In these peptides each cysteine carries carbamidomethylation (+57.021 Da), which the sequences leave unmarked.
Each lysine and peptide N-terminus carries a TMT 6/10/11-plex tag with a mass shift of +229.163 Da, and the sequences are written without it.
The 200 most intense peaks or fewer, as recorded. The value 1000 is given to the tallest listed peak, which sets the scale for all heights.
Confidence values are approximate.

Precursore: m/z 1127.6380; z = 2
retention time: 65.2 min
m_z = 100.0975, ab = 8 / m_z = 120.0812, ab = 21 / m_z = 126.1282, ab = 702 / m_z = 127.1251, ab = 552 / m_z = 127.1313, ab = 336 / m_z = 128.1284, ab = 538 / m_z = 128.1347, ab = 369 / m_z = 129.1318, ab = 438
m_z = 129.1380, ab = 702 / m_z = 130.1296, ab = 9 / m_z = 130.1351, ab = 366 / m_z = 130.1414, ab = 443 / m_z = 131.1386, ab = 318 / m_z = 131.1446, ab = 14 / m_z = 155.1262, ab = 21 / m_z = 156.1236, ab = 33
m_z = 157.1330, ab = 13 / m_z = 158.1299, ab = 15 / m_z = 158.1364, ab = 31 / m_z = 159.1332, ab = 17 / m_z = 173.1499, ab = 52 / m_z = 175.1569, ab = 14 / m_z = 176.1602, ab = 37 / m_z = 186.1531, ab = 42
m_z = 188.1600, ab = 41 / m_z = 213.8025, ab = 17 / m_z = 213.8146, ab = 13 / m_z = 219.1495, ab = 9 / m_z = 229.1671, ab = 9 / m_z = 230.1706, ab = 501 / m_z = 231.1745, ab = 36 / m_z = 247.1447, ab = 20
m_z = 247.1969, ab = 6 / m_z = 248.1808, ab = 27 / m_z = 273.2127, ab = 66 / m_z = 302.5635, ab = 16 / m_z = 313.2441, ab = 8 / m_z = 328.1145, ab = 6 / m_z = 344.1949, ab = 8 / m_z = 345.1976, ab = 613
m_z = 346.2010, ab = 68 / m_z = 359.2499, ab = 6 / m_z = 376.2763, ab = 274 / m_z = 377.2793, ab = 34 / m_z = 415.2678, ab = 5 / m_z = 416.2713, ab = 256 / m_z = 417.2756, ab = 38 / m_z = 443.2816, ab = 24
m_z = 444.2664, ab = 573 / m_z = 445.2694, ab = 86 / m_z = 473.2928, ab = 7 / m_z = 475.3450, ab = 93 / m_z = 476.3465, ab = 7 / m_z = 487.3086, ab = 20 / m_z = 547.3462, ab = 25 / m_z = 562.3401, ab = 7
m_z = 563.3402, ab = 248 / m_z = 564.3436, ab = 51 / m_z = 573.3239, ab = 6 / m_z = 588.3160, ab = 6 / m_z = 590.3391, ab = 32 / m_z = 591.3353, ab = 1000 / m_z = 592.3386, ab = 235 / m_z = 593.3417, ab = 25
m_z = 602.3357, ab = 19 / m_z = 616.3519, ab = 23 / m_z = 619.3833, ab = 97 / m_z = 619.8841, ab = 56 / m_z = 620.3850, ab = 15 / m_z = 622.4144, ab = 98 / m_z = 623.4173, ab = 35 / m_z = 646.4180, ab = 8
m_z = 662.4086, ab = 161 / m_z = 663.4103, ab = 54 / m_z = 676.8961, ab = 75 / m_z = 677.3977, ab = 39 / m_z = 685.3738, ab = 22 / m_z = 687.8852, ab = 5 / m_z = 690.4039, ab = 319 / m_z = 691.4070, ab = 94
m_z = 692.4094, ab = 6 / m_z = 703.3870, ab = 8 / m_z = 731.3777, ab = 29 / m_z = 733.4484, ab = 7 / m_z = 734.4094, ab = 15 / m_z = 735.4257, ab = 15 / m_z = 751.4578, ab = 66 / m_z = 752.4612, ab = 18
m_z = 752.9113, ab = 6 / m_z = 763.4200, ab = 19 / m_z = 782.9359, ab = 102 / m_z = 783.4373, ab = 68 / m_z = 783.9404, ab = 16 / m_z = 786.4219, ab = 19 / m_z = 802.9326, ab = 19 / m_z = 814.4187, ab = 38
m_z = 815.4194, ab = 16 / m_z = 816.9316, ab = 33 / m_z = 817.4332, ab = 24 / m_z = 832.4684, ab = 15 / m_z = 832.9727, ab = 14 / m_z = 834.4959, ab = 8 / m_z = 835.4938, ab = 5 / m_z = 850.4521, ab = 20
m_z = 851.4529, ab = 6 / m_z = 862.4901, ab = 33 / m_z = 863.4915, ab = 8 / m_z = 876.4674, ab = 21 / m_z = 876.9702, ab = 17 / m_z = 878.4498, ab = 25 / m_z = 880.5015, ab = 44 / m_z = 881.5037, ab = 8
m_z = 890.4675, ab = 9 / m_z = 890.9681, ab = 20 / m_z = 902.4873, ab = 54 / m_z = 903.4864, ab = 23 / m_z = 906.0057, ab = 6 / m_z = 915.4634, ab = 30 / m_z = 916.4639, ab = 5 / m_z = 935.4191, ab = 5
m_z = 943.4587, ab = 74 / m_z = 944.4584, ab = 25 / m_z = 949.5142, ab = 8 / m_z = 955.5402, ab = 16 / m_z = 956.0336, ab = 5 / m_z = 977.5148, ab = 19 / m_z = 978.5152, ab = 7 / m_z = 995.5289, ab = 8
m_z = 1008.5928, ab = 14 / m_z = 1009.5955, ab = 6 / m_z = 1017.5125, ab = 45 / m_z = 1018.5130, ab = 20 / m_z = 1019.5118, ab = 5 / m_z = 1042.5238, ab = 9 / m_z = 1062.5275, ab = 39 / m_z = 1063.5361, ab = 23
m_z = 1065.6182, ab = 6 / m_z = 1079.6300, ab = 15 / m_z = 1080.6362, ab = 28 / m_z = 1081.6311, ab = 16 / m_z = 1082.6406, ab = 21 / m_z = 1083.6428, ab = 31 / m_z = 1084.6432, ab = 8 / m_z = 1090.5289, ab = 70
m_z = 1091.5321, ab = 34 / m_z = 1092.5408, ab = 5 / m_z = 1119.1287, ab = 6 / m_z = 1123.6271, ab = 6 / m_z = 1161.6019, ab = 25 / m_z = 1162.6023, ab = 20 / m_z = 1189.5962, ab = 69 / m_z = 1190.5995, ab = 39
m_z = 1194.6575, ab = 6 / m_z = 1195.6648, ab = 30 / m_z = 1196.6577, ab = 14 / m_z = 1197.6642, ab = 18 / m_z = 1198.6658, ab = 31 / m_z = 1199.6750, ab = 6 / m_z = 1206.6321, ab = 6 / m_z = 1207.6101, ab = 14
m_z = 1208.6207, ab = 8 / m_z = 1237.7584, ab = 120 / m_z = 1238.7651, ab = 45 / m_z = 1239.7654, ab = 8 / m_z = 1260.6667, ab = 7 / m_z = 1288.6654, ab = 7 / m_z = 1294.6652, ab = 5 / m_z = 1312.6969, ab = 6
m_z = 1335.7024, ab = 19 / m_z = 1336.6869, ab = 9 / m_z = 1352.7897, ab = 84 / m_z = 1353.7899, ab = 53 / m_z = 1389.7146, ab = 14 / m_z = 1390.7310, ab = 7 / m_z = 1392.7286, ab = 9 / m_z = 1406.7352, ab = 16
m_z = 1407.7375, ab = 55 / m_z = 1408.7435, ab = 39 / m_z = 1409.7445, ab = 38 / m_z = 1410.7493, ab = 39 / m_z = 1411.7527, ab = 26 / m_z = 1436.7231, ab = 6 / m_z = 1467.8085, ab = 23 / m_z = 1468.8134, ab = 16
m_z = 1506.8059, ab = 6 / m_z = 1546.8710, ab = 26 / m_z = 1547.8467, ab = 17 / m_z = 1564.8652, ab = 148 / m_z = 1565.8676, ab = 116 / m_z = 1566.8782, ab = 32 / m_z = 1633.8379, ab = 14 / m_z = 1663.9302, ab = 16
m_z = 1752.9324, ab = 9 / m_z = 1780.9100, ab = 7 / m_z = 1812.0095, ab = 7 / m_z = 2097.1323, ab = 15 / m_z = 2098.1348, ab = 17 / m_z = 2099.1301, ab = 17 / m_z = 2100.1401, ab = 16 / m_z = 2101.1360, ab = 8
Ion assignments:
y1 +K: 376.2763
y2 +V: 475.3450
y3 +F: 622.4144
y4 +E: 751.4578
y5 +E: 880.5015
y6 +K: 1237.7584
y6++: 619.3833
y7 +D: 1352.7897
y7++: 676.8961
y8 +D: 1467.8085
y8++: 734.4094
y9 +P: 1564.8652
y9++: 782.9359
y10 +V: 1663.9302
y10++: 832.4684
y11++ +F: 906.0057
y12++ +V: 955.5402
b1 +D: 345.1976
b2 +V: 444.2664
b3 +F: 591.3353
b4 +V: 690.4039
b6 +PD: 902.4873
b7 +D: 1017.5125
b8++ +K: 687.8852
b10++ +EE: 816.9316
b11++ +F: 890.4675
y1-NH3: 359.2499
y4-H2O: 733.4484
y5-H2O: 862.4901
y9-NH3: 1547.8467
b3-H2O: 573.3239
a2: 416.2713
a3: 563.3402
a4: 662.4086
precursor-NH3++: 1119.1287
internal VF-CO: 219.1495
internal VF: 247.1447
internal PDD: 328.1145
internal FVP: 344.1949
internal DK: 473.2928
internal KE: 487.3086
internal DDK: 588.3160
internal DKE: 602.3357
internal KEE: 616.3519
internal PDDK: 685.3738
internal DKEE: 731.3777
internal KEEF: 763.4200
internal PDDKE: 814.4187
internal PDDKEE: 943.4587
imm F: 120.0812
intact tag: 230.1706
tag reporter: 126.1282
tag reporter: 127.1251
tag reporter: 127.1313
tag reporter: 128.1284
tag reporter: 128.1347
tag reporter: 129.1318
tag reporter: 129.1380
tag reporter: 130.1296
tag reporter: 130.1351
tag reporter: 130.1414
tag reporter: 131.1386
tag reporter: 131.1446
intact tag M+1: 231.1745
b1 M+1: 346.2010
y1 M+1: 377.2793
a2 M+1: 417.2756
b2 M+1: 445.2694
y2 M+1: 476.3465
a3 M+1: 564.3436
b3 M+1: 592.3386
b3 M+2: 593.3417
y6++ M+1: 619.8841
y6++ M+2: 620.3850
y3 M+1: 623.4173
a4 M+1: 663.4103
y7++ M+1: 677.3977
b4 M+1: 691.4070
b4 M+2: 692.4094
y4 M+1: 752.4612
y9++ M+1: 783.4373
y9++ M+2: 783.9404
internal PDDKE M+1: 815.4194
b10++ M+1: 817.4332
y10++ M+1: 832.9727
y5-H2O M+1: 863.4915
y5 M+1: 881.5037
b6 M+1: 903.4864
internal PDDKEE M+1: 944.4584
y12++ M+1: 956.0336
b7 M+1: 1018.5130
b7 M+2: 1019.5118
y6 M+1: 1238.7651
y6 M+2: 1239.7654
y7 M+1: 1353.7899
y8 M+1: 1468.8134
y9 M+1: 1565.8676
y9 M+2: 1566.8782
Call: DVFVPDDKEEFVK
Match confidence: very strong
Modifications: only the fixed ones; Chemical formula: C96[13C]12H167N18[15N]3O30; Calculated monoisotopic mass: 2253.2501 Da; Explained intensity: 86%; Cleavages seen: 12 of 12; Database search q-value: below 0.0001; Organism: Mus musculus; Measured neutral mass: 2253.261 Da; Order not shown by the fragments: none

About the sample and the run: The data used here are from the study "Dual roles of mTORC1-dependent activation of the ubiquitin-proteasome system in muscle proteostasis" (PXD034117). The material is from Mus musculus. Recorded for this sample: material: skeletal muscle. Proteolysis was carried out with trypsin. These spectra were measured on Q Exactive HF.